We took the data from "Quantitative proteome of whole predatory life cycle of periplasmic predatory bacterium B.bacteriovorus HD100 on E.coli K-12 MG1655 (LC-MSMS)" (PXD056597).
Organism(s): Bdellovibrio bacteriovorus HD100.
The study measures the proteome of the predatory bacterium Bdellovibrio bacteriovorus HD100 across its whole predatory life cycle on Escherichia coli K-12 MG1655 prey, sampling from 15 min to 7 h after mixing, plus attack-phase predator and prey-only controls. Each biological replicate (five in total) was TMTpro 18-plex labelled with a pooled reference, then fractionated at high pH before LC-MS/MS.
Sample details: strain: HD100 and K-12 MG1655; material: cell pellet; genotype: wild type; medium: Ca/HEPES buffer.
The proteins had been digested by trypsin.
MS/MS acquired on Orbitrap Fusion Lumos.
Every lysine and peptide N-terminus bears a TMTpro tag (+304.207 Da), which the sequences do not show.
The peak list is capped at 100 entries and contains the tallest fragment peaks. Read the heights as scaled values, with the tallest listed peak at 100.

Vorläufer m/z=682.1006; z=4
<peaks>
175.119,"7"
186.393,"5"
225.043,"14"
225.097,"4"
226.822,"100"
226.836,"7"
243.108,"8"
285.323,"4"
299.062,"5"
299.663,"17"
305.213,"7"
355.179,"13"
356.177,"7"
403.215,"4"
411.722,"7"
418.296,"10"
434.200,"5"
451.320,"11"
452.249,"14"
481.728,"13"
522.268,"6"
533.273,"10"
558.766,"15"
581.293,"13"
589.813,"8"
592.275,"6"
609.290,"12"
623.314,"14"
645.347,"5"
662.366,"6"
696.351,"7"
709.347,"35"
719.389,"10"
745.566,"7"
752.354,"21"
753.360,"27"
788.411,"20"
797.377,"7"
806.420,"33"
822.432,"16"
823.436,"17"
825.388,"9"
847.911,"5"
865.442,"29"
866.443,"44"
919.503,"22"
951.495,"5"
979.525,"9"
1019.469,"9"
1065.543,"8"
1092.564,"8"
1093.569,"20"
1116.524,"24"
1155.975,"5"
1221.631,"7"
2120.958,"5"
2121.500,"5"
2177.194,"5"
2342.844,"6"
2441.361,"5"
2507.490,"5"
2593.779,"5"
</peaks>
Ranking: {"IEDGSLITFLDTPGHEAFTAMR": 0.65, "LEDGSLITFLDTPGHEAFTAMR": 0.35}
Observed mass: 2724.373 Da
Labelled peaks, taking the likeliest candidate:
y1: 175.12
tag ion: 305.21
b1: 418.30
y8 2+: 481.73
y10 2+: 558.77
y11 2+: 609.29
b3: 662.37
y6: 696.35
b4: 719.39
b5-H2O: 788.41
b5: 806.42
y7: 825.39
b6: 919.50
y9: 1019.47
y10: 1116.52